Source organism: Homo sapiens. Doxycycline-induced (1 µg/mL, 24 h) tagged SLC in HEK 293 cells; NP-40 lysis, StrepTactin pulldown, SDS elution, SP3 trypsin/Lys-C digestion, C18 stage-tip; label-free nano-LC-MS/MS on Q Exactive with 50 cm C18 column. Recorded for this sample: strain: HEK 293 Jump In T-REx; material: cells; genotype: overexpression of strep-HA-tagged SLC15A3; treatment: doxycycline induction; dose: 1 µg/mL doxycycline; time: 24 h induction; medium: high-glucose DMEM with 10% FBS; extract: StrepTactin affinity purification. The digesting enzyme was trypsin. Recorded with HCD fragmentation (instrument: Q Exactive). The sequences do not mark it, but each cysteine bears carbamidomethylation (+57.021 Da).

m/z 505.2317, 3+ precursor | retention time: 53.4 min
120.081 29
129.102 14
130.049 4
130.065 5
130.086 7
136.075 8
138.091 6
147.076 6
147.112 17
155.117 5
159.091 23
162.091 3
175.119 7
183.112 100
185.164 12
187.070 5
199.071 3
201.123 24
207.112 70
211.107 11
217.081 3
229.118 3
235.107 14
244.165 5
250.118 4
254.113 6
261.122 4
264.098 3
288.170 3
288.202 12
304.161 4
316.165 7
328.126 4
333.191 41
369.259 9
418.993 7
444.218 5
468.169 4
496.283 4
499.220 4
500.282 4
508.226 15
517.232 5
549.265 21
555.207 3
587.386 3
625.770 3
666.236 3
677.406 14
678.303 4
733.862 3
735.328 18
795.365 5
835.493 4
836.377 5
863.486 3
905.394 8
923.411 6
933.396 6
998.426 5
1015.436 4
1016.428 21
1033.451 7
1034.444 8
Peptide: EVSFQSTGESEWK
Confidence in the match: secure, 99%
Error: +0.0 ppm | Order not shown by the fragments: E1-V2, S3-Q5, S10-E11
Fragment ions:
147.112: y1
333.191: y2
549.265: y4
735.328: y6
923.411: y8
229.118: b2
678.303: b6
836.377: b8
129.102: y1-H2O
130.086: y1-NH3
316.165: y2-NH3
444.218: y3-H2O
905.394: y8-H2O
1033.451: y9-H2O
517.232: y9-H2O++
211.107: b2-H2O
1034.444: b10-H2O
201.123: a2
120.081: Imm-F
159.091: Imm-W